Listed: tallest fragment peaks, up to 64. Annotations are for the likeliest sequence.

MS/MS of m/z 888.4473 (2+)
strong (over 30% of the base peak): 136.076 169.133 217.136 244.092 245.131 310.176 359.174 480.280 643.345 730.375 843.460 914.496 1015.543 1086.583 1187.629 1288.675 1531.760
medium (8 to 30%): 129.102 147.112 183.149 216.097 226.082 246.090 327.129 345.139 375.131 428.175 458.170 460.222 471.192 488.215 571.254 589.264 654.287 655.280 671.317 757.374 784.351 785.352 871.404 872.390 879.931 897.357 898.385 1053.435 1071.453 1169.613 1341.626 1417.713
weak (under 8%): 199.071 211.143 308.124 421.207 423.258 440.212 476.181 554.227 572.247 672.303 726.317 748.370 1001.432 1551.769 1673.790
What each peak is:
1015.543  y9+
1187.629  y11+
1288.675  y12+
217.136  a2+
1086.583  y10+
730.375  y6+
244.092  NE internal
914.496  y8+
310.176  y2+
843.460  y7+
136.076  immonium Y
480.280  y4+
245.131  b2+
1531.760  y14+
359.174  b3+
643.345  y5+
345.139  NET internal
226.082  NE-H2O internal
488.215  b4+
327.129  NET-H2O internal
1417.713  y13+
246.090  MN internal
375.131  MNE internal
216.097  NE-CO internal
147.112  y1+
571.254  b5-H2O+
129.102  y1-H2O+
879.931  precursor-NH3++
460.222  a4+
757.374  y14-H2O++
589.264  b5+
1169.613  y11-H2O+
471.192  b4-NH3+
421.207  LSYG internal
672.303  b6-H2O+
476.181  MNET internal
423.258  y3+
308.124  SYG internal
Best match: LMNETTATALSYGIYK 0.99
Modified residues: none
Molecular formula: C79H126N18O26S
Calculated mass: 1774.8811 Da
Precursor error: -0.6 ppm
Backbone bonds with an ion: 14 of 15
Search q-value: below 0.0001
Measured neutral mass: 1774.880 Da
Residues the ladder does not order: L1-M2

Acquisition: Derived from Nezara viridula. Conditions of this sample: material: salivary glands; sex and stage: mature female; extract: soluble protein extract, trypsin digest. Protease for the digest: trypsin. Mass spectrometer used: Q Exactive Plus.